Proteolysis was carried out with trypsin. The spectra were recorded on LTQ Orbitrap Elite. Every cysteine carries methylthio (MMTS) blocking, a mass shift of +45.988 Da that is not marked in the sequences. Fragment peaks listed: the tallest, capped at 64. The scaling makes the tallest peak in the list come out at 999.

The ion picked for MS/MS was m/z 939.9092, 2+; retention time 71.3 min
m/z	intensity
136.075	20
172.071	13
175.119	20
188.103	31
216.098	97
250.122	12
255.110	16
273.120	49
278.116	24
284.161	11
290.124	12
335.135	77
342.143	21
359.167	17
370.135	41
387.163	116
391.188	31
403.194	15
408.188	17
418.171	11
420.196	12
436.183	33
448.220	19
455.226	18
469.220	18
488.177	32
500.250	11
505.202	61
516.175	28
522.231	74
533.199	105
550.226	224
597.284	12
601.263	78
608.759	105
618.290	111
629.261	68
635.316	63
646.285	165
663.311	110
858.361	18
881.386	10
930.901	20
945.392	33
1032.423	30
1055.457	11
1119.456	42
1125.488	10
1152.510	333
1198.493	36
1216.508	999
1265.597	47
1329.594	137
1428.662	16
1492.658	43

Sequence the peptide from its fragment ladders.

The precursor ion (m/z 939.9092, charge 2+) has a neutral mass of 1877.804 Da.

Beginning at water plus a proton (19.018), read the y ions from the C-terminus:
y1 175.119: +156.101 = R
y3 469.220: +294.101 = a gap (could be F + M(+15.99), or M + Y, in either order)
y4 597.284: +128.064 = Q
y6 858.361: +261.077 = a gap (could be M(+15.99) + N, in either order)
y7 945.392: +87.031 = S
y8 1032.423: +87.031 = S
y9 1119.456: +87.033 = S
y10 1216.508: +97.052 = P
y11 1329.594: +113.086 = L/I
y12 1492.658: +163.064 = Y
Going from the last y ion to the whole peptide (MH+): 386.15 = unidentified residues

b series, read from the N-terminus, beginning at a proton (1.007):
b2 216.098: +215.091 = a gap (could be N + T, or Q + S, in either order)
b3 273.120: +57.022 = G
b4 387.163: +114.043 = N
b5 550.226: +163.063 = Y
b6 663.311: +113.085 = L/I

What the steps support is (215.091 Da)GNYLPSSS(261.077 Da)Q(294.101 Da)R; they leave the rest open. I and L are not distinguished.

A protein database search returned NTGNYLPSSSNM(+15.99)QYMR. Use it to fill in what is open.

NT weighs 215.091, for the gap of 215.091.
NM(+15.99) weighs 261.078, for the gap of 261.077.
YM weighs 294.104, for the gap of 294.101.
Whole peptide: calculated 1877.804 Da, measured 1877.804.

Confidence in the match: confident
What each peak is:
  175.119 y1
  469.220 y3
  597.284 y4
  858.361 y6
  945.392 y7
  1032.423 y8
  1119.456 y9
  1216.508 y10
  608.759 y10 2+
  1329.594 y11
  1492.658 y12
  216.098 b2
  273.120 b3
  387.163 b4
  550.226 b5
  663.311 b6
  1055.457 y9-CH4SO
  1152.510 y10-CH4SO
  1198.493 y10-H2O
  1265.597 y11-CH4SO
  1428.662 y12-CH4SO
  255.110 b3-H2O
  370.135 b4-NH3
  533.199 b5-NH3
  646.285 b6-NH3
  188.103 a2
  359.167 a4
  522.231 a5
  635.316 a6
  930.901 parent-H2O 2+
  172.071 internal GN
  278.116 internal NY
  335.135 internal GNY
  436.183 internal TGNY
  448.220 internal GNYL
  136.075 imm Y